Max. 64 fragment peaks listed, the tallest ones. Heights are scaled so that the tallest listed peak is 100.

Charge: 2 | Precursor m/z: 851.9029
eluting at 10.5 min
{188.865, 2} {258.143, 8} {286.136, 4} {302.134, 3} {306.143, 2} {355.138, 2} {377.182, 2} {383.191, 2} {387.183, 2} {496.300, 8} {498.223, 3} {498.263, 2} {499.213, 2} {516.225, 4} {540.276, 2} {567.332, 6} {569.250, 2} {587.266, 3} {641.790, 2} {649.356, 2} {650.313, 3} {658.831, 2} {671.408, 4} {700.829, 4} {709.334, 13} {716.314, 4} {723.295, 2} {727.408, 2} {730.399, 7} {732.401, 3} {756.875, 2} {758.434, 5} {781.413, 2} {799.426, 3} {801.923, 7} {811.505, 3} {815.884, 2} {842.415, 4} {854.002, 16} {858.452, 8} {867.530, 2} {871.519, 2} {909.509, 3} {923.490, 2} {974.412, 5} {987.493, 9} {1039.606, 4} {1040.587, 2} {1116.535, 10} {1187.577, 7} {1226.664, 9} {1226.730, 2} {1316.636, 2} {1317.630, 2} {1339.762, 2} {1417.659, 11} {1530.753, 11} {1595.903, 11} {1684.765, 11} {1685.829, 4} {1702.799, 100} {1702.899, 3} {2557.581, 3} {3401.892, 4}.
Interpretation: (cam)-DLTEAEEQYAHALR, probability 0.75; or D(cam)LTEAEEQYAHALR, probability 0.15
The fragments leave the site open.
Protein match: Dynein regulatory complex subunit 2 (Ccdc65, Q8VHI7) | Taxon: Mus musculus
Peak assignments for the leading candidate:
ion	m/z
a2	258.143
b2	286.136
internal-TEA	302.134
b3	387.183
y4	496.300
b4-H2O	498.223
b4	516.225
y5	567.332
b5-H2O	569.250
b5	587.266
y11-NH3++	650.313
y12-NH3++	700.829
y12++	709.334
b6	716.314
y6	730.399
y13-H2O++	756.875
y7	858.452
y8	987.493
y9	1116.535
y10	1187.577
y11	1316.636
y11 isotope	1317.630
y12	1417.659
y13	1530.753
parent	1702.799

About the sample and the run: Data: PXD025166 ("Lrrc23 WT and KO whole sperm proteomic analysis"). Organism of origin: Mus musculus. The sample: material: sperm; genotype: wild type; extract: urea lysate, trypsin digest. Digestion of the proteins employed trypsin. Instrument of acquisition: timsTOF Pro.